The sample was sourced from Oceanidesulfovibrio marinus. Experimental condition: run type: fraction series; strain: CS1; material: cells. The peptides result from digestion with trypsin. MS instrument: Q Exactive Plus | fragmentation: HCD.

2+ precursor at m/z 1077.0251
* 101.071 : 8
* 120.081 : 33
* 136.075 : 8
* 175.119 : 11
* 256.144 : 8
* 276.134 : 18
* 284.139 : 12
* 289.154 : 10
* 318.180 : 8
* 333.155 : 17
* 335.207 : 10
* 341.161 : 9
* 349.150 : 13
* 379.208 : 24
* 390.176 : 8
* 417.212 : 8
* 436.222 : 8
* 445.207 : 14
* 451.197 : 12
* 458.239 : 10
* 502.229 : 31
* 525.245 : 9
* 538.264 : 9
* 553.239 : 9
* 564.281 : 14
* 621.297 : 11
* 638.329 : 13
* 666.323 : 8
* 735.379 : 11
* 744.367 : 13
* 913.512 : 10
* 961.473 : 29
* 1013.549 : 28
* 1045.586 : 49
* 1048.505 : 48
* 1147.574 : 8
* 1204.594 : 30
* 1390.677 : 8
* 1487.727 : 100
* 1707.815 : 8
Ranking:
1) LGFQGYPWGVSPENLEGFR (high, 99%)
PTMs: none
Precursor mass error: -1.0 ppm
Bonds covered: 11 of 18
From protein: Uncharacterized protein (DQK91_12080, A0A6P1ZIC1)
Residues: 38-56
Organism: Oceanidesulfovibrio marinus
Neutral mass: 2152.036 Da
Order not fixed by the main ion series: L1-F3, G5-Y6, P12-E13, N14-E16, G17-F18
Peak identities:
m/z 175.12: y1
m/z 379.21: y3
m/z 735.38: y6
m/z 961.47: y8
m/z 1048.51: y9
m/z 1147.57: y10
m/z 1204.59: y11
m/z 1390.68: y12
m/z 1487.73: y13
m/z 744.37: y13^2+
m/z 1707.82: y15
m/z 318.18: b3
m/z 666.32: b6
m/z 638.33: a6
m/z 256.14: internal PW-CO
m/z 276.13: internal FQ
m/z 284.14: internal PW
m/z 333.16: internal GFQ
m/z 341.16: internal PWG
m/z 349.15: internal QGY
m/z 390.18: internal GFQG
m/z 101.07: Q immonium
m/z 120.08: F immonium
m/z 136.08: Y immonium